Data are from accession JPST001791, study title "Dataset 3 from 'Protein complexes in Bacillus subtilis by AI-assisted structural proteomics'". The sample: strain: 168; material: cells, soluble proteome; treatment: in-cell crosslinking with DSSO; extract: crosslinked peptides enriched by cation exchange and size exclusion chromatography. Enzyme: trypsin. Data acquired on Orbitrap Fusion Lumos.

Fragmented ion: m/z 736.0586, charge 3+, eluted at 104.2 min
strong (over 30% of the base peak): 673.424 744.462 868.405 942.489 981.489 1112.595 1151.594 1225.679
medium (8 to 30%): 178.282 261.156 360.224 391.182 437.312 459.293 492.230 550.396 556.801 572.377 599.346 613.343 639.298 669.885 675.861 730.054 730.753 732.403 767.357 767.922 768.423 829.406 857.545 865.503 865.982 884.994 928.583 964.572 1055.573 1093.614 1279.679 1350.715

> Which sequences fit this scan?
IDTLRDDIIGLITQFTDEK
Match probability: 99%

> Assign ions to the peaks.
{"y_3": 391.182, "y_4": 492.230, "b_10²⁺": 556.801, "b_5": 599.346, "b_11²⁺": 613.343, "y_5": 639.298, "b_12²⁺": 669.885, "parent-H2O³⁺": 730.054, "y_6": 767.357, "b_7": 829.406, "y_7": 868.405, "b_8": 942.489, "y_8": 981.489, "b_9": 1055.573, "b_10": 1112.595, "y_10": 1151.594, "b_11": 1225.679}

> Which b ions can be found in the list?
b5, b7, b8, b9, b10, b11 and b12.

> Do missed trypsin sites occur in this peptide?
Missed cleavage count: 1; located after R5.